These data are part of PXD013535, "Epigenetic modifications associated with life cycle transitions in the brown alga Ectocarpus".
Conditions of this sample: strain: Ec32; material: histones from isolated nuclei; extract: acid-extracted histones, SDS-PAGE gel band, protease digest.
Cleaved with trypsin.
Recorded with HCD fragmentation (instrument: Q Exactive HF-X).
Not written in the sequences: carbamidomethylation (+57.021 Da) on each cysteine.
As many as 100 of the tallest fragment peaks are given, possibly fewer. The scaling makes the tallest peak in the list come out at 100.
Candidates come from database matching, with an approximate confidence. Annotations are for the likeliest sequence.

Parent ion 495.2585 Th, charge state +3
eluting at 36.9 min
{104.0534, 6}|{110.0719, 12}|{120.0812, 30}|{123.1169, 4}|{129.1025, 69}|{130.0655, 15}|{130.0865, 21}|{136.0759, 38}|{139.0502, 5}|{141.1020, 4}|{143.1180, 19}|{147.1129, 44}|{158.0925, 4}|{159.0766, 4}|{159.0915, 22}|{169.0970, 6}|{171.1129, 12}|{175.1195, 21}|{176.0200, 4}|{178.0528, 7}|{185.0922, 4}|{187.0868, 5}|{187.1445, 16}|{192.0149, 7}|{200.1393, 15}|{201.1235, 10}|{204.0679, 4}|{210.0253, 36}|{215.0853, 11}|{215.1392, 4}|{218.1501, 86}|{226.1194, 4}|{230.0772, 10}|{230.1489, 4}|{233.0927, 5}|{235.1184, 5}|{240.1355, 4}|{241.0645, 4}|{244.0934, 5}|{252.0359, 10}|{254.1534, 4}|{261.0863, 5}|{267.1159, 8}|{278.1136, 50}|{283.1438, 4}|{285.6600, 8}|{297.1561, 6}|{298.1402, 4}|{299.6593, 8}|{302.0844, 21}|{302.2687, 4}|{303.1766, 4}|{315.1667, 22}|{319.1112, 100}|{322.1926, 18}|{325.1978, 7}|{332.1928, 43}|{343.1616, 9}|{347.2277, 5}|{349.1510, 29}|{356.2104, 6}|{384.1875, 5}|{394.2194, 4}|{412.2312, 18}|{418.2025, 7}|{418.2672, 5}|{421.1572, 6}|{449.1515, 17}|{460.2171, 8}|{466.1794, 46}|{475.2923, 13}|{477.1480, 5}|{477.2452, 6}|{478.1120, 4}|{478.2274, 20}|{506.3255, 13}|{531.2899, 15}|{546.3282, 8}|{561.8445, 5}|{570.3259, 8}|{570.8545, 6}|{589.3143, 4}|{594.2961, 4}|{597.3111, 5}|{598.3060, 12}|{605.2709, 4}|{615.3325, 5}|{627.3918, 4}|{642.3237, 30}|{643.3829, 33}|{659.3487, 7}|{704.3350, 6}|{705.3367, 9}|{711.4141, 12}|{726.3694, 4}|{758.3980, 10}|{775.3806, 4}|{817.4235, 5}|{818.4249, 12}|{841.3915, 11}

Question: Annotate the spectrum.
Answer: y1 +K 147.11; y3 +SI 347.23; y4 +A 418.27; y5 +G 475.29; y6 +A 546.33; y7 +P 643.38; y7^2+ 322.19; y8 +D 758.40; b3 +RPA 325.20; b4 +S 412.23; b5 +W 598.31; b5^2+ 299.66; b6 +Q 726.37; b7 +D 841.39; y1-18 129.10; y1-17 130.09; y4-17^2+ 201.12; b4-18 394.22; Imm-W 159.09

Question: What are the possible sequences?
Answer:
- RPASWQDPAGASIK - 0.99
Probable second peptide in the scan: KRPTLDIQLQDR [z=3] - y1 175.12; y3 418.20; y4 531.29; y5 659.35; b6 711.41